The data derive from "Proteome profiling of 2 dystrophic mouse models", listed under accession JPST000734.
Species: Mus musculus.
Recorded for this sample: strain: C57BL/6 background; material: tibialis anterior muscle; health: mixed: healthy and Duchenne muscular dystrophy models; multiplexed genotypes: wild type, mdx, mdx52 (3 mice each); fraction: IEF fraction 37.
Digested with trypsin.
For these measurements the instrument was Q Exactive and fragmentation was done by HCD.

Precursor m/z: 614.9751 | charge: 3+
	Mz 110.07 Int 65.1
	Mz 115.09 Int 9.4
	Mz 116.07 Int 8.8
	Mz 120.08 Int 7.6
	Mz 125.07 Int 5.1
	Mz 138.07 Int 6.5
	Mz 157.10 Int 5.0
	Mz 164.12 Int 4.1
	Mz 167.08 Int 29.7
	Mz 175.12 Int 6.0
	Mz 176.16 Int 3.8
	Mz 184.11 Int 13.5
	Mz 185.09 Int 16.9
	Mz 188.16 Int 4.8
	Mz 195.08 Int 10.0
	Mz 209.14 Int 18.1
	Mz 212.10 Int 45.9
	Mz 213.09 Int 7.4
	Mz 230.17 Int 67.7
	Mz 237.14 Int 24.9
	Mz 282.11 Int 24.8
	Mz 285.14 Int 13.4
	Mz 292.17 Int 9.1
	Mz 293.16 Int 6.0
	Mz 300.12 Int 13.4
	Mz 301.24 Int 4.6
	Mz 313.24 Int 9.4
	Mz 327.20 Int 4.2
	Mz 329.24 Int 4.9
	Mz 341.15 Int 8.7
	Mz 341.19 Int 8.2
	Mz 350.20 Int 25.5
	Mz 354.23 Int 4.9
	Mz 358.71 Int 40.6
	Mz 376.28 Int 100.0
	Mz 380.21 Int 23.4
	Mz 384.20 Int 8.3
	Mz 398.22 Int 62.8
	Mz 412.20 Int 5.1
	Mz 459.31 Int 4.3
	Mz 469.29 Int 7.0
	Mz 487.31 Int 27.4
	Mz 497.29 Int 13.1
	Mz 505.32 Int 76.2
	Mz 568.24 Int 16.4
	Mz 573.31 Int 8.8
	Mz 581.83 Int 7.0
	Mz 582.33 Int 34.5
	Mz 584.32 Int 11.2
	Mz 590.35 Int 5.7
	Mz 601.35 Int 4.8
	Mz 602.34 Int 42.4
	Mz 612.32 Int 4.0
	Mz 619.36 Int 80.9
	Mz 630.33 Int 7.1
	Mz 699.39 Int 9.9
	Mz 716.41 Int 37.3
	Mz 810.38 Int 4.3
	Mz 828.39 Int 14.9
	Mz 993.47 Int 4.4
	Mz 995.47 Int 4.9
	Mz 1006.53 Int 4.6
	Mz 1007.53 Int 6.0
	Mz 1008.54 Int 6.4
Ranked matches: {"LFHVSEDPSDPNEK[TMT6plex]": "firm, 99%"}
Molecular formula: C78[13C]4H124N19[15N]O28
Calculated mass: 1841.8998 Da
Cleavages seen: 8 of 13
Precursor neutral mass: 1841.903 Da
Peak identities:
376.28,y1
619.36,y3
505.32,y2
230.17,tag ion
110.07,imm(H)
398.22,b3
212.10,internal PN
602.34,y3-NH3
358.71,y4++
716.41,y4
167.08,internal PS-H2O
487.31,y2-H2O
350.20,y4-NH3++
237.14,internal HV
282.11,internal DPS-H2O
380.21,b3-H2O
209.14,internal HV-CO
185.09,internal PS
828.39,b7
184.11,internal PN-CO
300.12,internal DPS
285.14,internal FH
497.29,b4
584.32,b5
699.39,y4-NH3
341.15,internal PNE
384.20,internal FHV
120.08,imm(F)
213.09,internal DP
469.29,a4
157.10,internal PS-CO
601.35,y3-H2O
810.38,b7-H2O